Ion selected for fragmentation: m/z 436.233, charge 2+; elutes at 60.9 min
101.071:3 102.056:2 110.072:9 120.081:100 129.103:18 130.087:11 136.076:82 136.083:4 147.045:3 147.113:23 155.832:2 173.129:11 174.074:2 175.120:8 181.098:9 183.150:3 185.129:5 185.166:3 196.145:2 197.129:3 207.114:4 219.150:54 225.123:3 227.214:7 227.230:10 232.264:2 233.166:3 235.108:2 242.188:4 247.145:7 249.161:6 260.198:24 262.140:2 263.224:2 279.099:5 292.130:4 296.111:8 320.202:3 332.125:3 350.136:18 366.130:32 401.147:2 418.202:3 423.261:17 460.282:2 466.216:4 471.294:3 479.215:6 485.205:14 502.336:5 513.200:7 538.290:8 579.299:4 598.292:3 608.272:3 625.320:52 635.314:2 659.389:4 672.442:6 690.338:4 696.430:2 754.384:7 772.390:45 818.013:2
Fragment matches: y1 +K 147.113 | y2 +L 260.198 | y3 +Y 423.261 | y4 +D 538.290 | y5 +S 625.320 | y6 +F 772.390 | b2 +VF 247.145 | y1-H2O 129.103 | y1-NH3 130.087 | y2-H2O 242.188 | y6-H2O 754.384 | a2 219.150 | int. FS-CO 207.114 | int. FS 235.108 | int. DY 279.099 | int. FSD-H2O 332.125 | int. FSD 350.136 | int. SDY 366.130 | int. SDYL 479.215 | int. FSDY 513.200 | imm F 120.081 | imm Y 136.076
Peptide: VFSDYLK
Confidence: 99%
Modified residues: none
Theoretical neutral mass: 870.4487 Da
Intensity explained: 74%
Bond coverage: 6 of 6
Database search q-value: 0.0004
Protein: Fructose-bisphosphate aldolase (aldoaa, Q803Q7)
Residues: 93-99
Organism: Danio rerio
Neutral mass: 870.451 Da
Order not fixed by the main ion series: none

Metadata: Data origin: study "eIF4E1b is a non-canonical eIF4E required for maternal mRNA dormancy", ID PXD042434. Biological source: Danio rerio. enzyme=trypsin. MS2 fragmentation method: HCD.